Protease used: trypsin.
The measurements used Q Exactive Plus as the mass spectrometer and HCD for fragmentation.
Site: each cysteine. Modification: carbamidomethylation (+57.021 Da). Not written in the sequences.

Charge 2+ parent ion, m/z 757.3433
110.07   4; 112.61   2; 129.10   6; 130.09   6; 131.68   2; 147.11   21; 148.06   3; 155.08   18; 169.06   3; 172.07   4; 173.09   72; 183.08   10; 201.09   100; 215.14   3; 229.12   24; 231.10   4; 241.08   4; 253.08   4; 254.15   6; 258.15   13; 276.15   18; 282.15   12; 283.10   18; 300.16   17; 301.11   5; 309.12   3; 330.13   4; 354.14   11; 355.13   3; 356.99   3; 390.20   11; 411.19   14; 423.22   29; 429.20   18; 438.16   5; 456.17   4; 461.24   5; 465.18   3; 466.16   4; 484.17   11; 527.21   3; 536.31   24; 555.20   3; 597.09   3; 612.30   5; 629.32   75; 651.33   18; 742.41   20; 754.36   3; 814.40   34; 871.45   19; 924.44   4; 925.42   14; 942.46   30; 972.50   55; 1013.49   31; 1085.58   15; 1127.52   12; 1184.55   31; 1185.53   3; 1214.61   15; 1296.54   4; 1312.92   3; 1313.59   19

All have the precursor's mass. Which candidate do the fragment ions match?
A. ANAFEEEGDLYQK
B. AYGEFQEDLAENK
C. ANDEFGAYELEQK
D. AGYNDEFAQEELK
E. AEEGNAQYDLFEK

Choose E, AEEGNAQYDLFEK. How many b and y ions match? 1 for A, 3 for B, 2 for C, 1 for D and 13 for E.

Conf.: near certain, 99%
Identified fragments: 129.10 [y1-H2O], 130.09 [y1-NH3], 147.11 [y1], 172.07 [internal GN], 173.09 [a2], 183.08 [b2-H2O], 201.09 [b2], 229.12 [internal DL], 258.15 [y2-H2O], 276.15 [y2], 283.10 [internal EGN-H2O], 301.11 [internal EGN], 330.13 [b3], 423.22 [y3], 484.17 [b5-NH3], 536.31 [y4], 555.20 [b6-NH3], 651.33 [y5], 814.40 [y6], 924.44 [y7-H2O], 925.42 [y7-NH3], 942.46 [y7], 1013.49 [y8], 1127.52 [y9], 1184.55 [y10], 1313.59 [y11]
Probably co-isolated: EAVEITEIPAANEK, charge 2, m/z 757.39; its peaks: 300.16 [b3], 390.20 [y3], 429.20 [b4], 461.24 [y4], 629.32 [y6], 742.41 [y7], 871.45 [y8], 972.50 [y9], 1085.58 [y10]